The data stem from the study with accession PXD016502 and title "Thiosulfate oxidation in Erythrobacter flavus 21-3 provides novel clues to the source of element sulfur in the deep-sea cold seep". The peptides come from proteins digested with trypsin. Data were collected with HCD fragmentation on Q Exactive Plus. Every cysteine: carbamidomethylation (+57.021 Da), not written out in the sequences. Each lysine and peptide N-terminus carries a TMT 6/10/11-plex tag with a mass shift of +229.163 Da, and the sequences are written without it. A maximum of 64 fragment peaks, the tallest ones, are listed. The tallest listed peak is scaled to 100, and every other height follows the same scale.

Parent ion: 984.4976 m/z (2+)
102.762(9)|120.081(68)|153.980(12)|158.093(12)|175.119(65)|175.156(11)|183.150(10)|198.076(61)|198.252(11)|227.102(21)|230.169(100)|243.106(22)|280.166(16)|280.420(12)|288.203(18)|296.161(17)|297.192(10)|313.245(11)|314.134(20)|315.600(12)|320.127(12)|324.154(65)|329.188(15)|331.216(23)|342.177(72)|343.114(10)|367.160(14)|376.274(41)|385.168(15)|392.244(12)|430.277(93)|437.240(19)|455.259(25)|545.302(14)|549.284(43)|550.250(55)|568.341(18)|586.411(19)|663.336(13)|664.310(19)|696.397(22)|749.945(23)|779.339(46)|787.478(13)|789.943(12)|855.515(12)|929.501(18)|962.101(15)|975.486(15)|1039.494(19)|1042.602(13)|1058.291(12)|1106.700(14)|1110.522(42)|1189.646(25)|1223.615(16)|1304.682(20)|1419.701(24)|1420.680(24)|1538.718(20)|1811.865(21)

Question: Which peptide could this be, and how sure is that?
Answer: TW(+31.99)DDFLAIAEDAIAR (probable, 90%)

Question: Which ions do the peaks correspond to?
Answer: 120.081 is immonium F, 158.093 is y1-NH3, 175.119 is y1, 230.169 is intact tag, 331.216 is b1, 430.277 is y4, 545.302 is y5, 549.284 is b2, 664.310 is b3, 779.339 is b4, 929.501 is y9, 975.486 is precursor-H2O++, 1039.494 is b6, 1110.522 is b7, 1189.646 is y11, 1223.615 is b8, 1304.682 is y12, 1419.701 is y13, 1538.718 is b11

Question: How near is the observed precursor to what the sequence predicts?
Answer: Theoretical m/z 984.4992; mass error -1.7 ppm.

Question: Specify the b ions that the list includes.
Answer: b1, b2, b3, b4, b6, b7, b8 and b11.